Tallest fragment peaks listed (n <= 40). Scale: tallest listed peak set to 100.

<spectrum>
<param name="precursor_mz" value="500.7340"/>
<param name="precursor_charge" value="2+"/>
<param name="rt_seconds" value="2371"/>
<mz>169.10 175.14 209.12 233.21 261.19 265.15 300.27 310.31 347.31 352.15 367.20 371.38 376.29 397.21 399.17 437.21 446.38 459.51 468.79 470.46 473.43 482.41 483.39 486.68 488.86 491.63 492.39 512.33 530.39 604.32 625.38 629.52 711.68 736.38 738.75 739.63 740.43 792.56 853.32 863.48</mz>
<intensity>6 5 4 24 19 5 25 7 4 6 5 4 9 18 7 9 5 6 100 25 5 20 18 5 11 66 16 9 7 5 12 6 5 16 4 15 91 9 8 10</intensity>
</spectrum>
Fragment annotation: a2 = 233.21, b2 = 261.19, y2 = 310.31, b3 = 376.29, y3 = 397.21, precursor-H2O²⁺ = 491.63, y4 = 512.33, b5 = 604.32, y5 = 625.38, y6 = 740.43, y7 = 853.32
Proposed sequence: M[Oxidation]IDIN[Deamidated]SYK - probable, 90%
Modified residues: oxidation on M1 and deamidation on N5 | Formula: C43H69N9O16S | Theoretical neutral mass: 999.4583 Da | Precursor error: -4.8 ppm | Intensity explained: 42% | Bonds covered: 6 of 7 | Source protein: Large ribosomal subunit protein uL13 (rplM, A0A0P0F9S0) | Residues: 146-153 | Order not fixed by the main ion series: Y7-K8

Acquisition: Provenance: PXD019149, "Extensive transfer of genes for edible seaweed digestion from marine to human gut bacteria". Sampled organism(s): Bacteroides thetaiotaomicron. Experimental condition: strain: 3731. The enzyme used for digestion was trypsin. For these measurements the instrument was LTQ Orbitrap Classic and fragmentation was done by CID. The fragment scans are low resolution (about ±0.5 m/z).